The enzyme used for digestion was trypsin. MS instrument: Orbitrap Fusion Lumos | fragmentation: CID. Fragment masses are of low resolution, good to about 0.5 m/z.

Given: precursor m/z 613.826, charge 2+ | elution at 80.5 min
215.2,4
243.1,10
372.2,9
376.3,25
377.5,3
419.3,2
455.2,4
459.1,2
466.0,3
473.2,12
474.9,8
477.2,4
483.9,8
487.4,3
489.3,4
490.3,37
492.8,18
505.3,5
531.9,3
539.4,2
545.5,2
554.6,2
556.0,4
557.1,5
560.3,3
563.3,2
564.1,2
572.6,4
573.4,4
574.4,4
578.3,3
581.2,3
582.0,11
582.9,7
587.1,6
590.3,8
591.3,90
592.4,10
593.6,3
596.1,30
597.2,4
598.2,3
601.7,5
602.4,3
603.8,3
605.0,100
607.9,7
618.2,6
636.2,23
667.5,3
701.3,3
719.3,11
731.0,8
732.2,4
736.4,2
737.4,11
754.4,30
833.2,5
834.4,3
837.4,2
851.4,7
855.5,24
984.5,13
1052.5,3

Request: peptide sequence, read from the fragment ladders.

Since the precursor at m/z 613.826 has charge 2+, its neutral mass is 1225.637 Da.

y series, C-terminal residue first, counted from water plus a proton (19.018):
y1 376.3: +357.3 = K(+229.16)
y2 490.3: +114.0 = N
y3 591.3: +101.0 = T
y4 754.4: +163.1 = Y
y5 855.5: +101.1 = T
y6 984.5: +129.0 = E
Remainder from the last y ion to MH+: 242.1 = maybe E + L/I, or N + Q; order not shown

The b ladder begins at 1.007 (a proton) and is read from the N-terminus:
b2 243.1: +242.1 = maybe E + L/I, or N + Q; order not shown
b3 372.2: +129.1 = E
b4 473.2: +101.0 = T
b5 636.2: +163.0 = Y
b6 737.4: +101.2 = T
b7 851.4: +114.0 = N
Delta mass, final b ion to full peptide (MH+ minus water): 357.2 = K(+229.16)

Reading, N- to C-terminus: (242.1 Da)ETYTNK(tmt) (unresolved stretches are given as masses).

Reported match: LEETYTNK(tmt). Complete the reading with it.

Gap 242.1 -> LE (242.127)
Its calculated mass is 1225.639 Da, and the precursor gives 1225.637.

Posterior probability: 0.99
What each peak is: 243.1 b(2), 372.2 b(3), 376.3 y(1), 455.2 b(4)-H2O, 473.2 b(4), 483.9 y(6)-H2O²⁺, 490.3 y(2), 492.8 y(6)²⁺, 574.4 y(3)-NH3, 591.3 y(3), 592.4 y(3) isotope, 605.0 p-H2O²⁺, 618.2 b(5)-H2O, 636.2 b(5), 719.3 b(6)-H2O, 736.4 y(4)-H2O, 737.4 b(6), 754.4 y(4), 837.4 y(5)-H2O, 851.4 b(7), 855.5 y(5), 984.5 y(6)